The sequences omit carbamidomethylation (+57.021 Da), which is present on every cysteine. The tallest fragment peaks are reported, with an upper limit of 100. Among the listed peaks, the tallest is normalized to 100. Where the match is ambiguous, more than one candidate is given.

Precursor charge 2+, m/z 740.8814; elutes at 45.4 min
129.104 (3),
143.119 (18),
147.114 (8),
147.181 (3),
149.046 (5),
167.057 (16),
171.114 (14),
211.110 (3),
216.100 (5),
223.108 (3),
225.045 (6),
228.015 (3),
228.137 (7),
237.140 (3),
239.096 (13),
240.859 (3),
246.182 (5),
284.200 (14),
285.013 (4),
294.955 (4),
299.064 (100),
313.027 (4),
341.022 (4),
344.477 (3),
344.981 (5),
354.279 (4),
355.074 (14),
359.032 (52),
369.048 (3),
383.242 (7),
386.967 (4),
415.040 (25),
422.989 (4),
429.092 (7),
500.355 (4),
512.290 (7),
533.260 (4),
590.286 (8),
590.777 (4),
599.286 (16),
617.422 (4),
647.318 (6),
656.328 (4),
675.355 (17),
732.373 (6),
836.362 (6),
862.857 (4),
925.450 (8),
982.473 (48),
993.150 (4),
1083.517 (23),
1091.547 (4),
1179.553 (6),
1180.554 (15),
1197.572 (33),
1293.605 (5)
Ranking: {"GLLNTGSYYEHVK": "very high"}
Chemical formula: C67H101N17O21 | Monoisotopic mass: 1479.7358 Da | Error: +8.4 ppm | Cleavages seen: 10 of 12 | Protein match: Cyclic GMP-AMP synthase (CGAS, Q8N884) | Position in protein: 207-219 | Precursor neutral mass: 1479.748 Da | Order not fixed by the main ion series: G1-L2, S7-Y8
Peak identities: 129.104 y1-18, 143.119 a2, 147.114 y1, 171.114 b2, 216.100 internal NT, 228.137 internal LN, 246.182 y2, 284.200 b3, 383.242 y3, 512.290 y4, 533.260 y9-18^2+, 590.286 y10-18^2+, 590.777 y10-17^2+, 599.286 y10^2+, 647.318 y11-17^2+, 675.355 y5, 732.373 parent-17^2+, 925.450 y7, 982.473 y8, 1083.517 y9, 1179.553 y10-18, 1180.554 y10-17, 1197.572 y10, 1293.605 y11-17

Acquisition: Source species: Homo sapiens. The spectra were recorded with HCD fragmentation.